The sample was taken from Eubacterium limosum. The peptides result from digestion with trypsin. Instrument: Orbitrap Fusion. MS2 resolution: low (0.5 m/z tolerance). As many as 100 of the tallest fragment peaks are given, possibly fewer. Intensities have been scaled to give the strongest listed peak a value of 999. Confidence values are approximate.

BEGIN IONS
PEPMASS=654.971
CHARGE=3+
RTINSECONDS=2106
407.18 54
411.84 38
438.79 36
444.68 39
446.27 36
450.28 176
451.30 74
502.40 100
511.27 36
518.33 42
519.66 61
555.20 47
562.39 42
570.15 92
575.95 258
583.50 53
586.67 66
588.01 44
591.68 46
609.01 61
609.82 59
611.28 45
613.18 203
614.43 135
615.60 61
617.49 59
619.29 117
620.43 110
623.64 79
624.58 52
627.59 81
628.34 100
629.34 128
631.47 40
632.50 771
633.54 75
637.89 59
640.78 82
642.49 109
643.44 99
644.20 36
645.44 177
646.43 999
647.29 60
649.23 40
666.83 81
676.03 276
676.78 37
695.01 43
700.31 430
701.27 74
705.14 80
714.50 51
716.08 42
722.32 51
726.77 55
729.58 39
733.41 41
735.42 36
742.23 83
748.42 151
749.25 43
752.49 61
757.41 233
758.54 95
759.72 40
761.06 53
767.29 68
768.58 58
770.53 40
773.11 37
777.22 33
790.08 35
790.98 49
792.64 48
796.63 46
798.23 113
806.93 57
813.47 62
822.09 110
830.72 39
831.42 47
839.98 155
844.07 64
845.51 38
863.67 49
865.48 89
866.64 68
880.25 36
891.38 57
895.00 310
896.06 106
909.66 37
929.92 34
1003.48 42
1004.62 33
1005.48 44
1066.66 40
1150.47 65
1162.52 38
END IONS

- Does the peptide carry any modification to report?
  No, none.

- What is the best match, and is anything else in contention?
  {"RPDFAGDEDFLSYFQR": "99%"}

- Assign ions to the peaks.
  450.28: y3, 613.18: y4, 700.31: y5, 813.47: y6, 798.23: y13(2+), 1003.48: b9, 502.40: b9(2+), 1150.47: b10, 575.95: b10(2+), 632.50: b11(2+), 676.03: b12(2+), 757.41: b13(2+), 895.00: b15(2+), 570.15: b5-NH3, 742.23: b7-NH3, 666.83: b12-H2O(2+), 748.42: b13-H2O(2+), 822.09: b14-H2O(2+), 451.30: y3+i, 701.27: y5+i, 1004.62: b9+i

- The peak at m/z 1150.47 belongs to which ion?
  m/z 1150.47 represents b10, namely the first 10 residues (RPDFAGDEDF), charge 1+.